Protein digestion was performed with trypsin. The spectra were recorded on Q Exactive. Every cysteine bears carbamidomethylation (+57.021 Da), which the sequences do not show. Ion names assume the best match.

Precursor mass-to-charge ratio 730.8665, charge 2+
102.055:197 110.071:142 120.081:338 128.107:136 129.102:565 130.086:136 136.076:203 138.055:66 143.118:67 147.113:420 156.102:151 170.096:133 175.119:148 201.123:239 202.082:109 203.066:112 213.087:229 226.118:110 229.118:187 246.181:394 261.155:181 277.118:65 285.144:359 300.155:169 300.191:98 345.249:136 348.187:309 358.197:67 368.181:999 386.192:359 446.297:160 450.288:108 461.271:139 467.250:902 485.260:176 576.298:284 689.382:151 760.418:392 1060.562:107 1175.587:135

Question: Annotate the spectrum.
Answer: 147.113 (y(1)), 261.155 (y(2)), 348.187 (y(3)), 461.271 (y(4)), 576.298 (y(5)), 689.382 (y(6)), 760.418 (y(7)), 1060.562 (y(10)), 1175.587 (y(11)), 129.102 (y(1)-H2O), 130.086 (y(1)-NH3), 300.155 (int ALD)

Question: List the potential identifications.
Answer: GDIDSNVALDLSNK
Confidence: firm, 99%
Other contenders: none in contention

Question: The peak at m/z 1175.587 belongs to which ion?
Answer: The signal at m/z 1175.587 corresponds to y(11), namely the last 11 residues (DSNVALDLSNK), charge 1+.

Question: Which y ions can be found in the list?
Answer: y1, y2, y3, y4, y5, y6, y7, y10 and y11.

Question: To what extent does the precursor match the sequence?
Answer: Expected m/z 730.8650; deviation +2.0 ppm.